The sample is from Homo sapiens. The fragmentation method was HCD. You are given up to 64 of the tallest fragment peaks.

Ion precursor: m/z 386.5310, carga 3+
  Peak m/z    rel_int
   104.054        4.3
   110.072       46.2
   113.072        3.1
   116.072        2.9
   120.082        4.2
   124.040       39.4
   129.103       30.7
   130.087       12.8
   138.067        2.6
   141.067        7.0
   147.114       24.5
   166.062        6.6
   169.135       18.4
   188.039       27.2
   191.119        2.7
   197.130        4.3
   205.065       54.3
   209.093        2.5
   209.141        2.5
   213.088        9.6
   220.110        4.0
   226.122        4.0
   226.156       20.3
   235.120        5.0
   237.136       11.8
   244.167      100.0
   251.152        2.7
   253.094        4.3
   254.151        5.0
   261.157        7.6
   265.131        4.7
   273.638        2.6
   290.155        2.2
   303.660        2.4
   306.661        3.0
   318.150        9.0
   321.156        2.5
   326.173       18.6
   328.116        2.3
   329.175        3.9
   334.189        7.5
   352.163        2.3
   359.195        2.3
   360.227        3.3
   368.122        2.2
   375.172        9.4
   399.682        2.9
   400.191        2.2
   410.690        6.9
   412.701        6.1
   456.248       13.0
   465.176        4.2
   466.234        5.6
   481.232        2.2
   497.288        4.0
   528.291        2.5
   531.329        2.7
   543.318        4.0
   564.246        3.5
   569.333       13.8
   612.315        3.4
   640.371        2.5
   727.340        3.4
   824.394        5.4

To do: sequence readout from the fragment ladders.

Precursor m/z 386.5310, charge 3+, neutral mass 1156.571 Da.

From the C-terminus, the y series, with water plus one proton (19.018) as its origin:
y1 147.114: +128.096 = K
y2 261.157: +114.043 = N
y3 360.227: +99.070 = V
y4 497.288: +137.061 = H
y5 612.315: +115.027 = D
y6 727.340: +115.025 = a gap consistent with D
y7 824.394: +97.054 = P
Remaining mass between the last y ion and MH+: 333.18 = a gap, not read here

Here is the b series, read from the N-terminus and starting from a proton (1.007):
b2 197.130: +196.123 = tentatively P + V, order unknown
b3 334.189: +137.059 = H

From these steps alone: <gap 196.123>HP<gap 115.025>DHVNK.

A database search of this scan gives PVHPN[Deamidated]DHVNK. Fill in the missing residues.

196.123 Da is PV, whose residues add up to 196.121.
115.025 Da is N[Deamidated], whose residues add up to 115.027.
The whole peptide comes to 1156.563 Da, against 1156.571 measured.

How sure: 0.99
Marked peaks: 110.072 imm. H | 129.103 y1-H2O+ | 130.087 y1-NH3+ | 147.114 y1+ | 169.135 a2+ | 197.130 b2+ | 261.157 y2+ | 273.638 b5++ | 306.661 y5++ | 321.156 y8+++ | 328.116 internal-PN[Deamidated]D | 334.189 b3+ | 352.163 internal-DHV | 360.227 y3+ | 368.122 internal-N[Deamidated]DH | 399.682 b7++ | 412.701 y7++ | 465.176 internal-HPN[Deamidated]D | 481.232 y8++ | 497.288 y4+ | 564.246 internal-PN[Deamidated]DHV | 612.315 y5+ | 727.340 y6+ | 824.394 y7+